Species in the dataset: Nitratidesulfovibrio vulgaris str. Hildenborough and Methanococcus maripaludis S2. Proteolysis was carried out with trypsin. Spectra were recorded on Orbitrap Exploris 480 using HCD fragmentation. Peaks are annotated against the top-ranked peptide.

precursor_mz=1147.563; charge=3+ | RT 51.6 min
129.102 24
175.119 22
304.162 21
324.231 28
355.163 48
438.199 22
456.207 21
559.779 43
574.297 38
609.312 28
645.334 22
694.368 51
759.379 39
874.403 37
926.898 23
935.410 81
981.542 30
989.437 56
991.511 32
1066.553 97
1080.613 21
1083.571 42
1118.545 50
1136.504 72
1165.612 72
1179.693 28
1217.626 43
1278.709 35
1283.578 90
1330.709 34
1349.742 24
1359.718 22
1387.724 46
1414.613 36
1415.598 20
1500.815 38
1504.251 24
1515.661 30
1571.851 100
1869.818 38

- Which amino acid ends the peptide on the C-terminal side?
  R = arginine.

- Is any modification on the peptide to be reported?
  No reportable modification.

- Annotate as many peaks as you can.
  y1 +R = 175.12, y2 +E = 304.16, y5 +GNV = 574.30, y6 +A = 645.33, y7 +N = 759.38, y8 +D = 874.40, y9 +D = 989.44, y10 +F = 1136.50, y11 +F = 1283.58, y12 +M = 1414.61, y13 +T = 1515.66, y16 +PEQ = 1869.82, y16++ = 935.41, b10 = 1118.55, b10++ = 559.78, b11 +V = 1217.63, b11++ = 609.31, b12 +L = 1330.71, b13 +G = 1387.72, b13++ = 694.37, b14 +L = 1500.82, b15 +A = 1571.85, y16-NH3++ = 926.90, int PEQ = 355.16

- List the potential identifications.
  TGELFDRALDVLGLAPEQTMFFDDNAGNVER (confidence 0.99)